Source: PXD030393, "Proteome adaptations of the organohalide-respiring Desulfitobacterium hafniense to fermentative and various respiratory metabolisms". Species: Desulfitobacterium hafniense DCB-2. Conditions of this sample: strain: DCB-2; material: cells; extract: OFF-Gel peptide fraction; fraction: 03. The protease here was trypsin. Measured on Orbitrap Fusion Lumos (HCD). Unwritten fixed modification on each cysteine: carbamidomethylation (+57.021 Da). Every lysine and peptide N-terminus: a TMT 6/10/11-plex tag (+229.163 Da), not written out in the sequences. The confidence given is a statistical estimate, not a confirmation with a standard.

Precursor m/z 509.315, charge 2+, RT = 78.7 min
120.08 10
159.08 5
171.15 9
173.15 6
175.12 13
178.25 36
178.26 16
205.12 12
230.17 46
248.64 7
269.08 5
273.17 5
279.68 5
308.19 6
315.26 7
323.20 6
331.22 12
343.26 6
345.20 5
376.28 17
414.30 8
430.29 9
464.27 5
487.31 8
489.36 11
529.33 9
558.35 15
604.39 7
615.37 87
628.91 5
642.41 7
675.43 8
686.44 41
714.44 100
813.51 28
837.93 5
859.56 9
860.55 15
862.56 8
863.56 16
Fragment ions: 205.12 = y2 | 331.22 = b1 | 430.29 = b2 | 487.31 = b3 | 558.35 = b4 | 615.37 = b5 | 714.44 = b6 | 813.51 = b7 | 686.44 = a6 | 230.17 = whole tag
Best match: TVGAGVVVS
Assignment confidence: almost certain
Modified residues: only the fixed ones
Molecular formula: C42[13C]4H81N10[15N]O14
Calculated monoisotopic mass: 1016.6069 Da
Organism: Desulfitobacterium hafniense
Termini: one end was not made by the enzyme
Order taken from the database: V8-S9